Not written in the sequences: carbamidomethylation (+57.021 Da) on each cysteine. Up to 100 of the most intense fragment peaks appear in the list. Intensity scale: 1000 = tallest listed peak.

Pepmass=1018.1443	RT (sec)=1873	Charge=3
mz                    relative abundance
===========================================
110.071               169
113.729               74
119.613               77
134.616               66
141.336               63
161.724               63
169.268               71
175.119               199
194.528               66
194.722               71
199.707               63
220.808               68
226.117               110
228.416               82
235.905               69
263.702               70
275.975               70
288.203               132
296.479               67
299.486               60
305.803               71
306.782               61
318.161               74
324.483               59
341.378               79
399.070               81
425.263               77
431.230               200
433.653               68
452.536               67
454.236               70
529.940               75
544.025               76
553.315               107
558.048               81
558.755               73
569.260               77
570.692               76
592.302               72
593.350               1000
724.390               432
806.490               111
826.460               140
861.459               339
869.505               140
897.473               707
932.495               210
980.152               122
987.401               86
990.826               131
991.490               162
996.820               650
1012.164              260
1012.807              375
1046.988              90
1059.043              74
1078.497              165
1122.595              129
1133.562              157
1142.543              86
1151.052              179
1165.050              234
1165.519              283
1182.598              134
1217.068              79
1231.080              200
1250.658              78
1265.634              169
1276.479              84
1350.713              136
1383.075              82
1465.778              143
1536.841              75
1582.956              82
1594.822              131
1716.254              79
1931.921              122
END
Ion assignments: {"y1": 175.12, "y2": 288.20, "y3": 425.26, "y5": 593.35, "y6": 724.39, "y7": 861.46, "y7(2+)": 431.23, "y8": 932.50, "y10": 1182.60, "y18(2+)": 1078.50, "b5": 553.32, "b9": 897.47, "b11": 1122.60, "b13": 1350.71, "precursor-CH4SO(3+)": 996.82, "PQLDD internal": 569.26, "H immonium": 110.07}
Sequence: DRAPLTATAPQLDDEEM(ox)YSAHMPAHLR (prob. 90%)
Modified residues: oxidation on M17; Molecular formula: C129H202N38O44S2; Theoretical neutral mass: 3051.4179 Da; Precursor mass error: -2.2 ppm; Matched intensity: 44%; Bonds covered: 12 of 26; Taxon: Homo sapiens

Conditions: Sample organism: Homo sapiens. How were the ions fragmented? By HCD.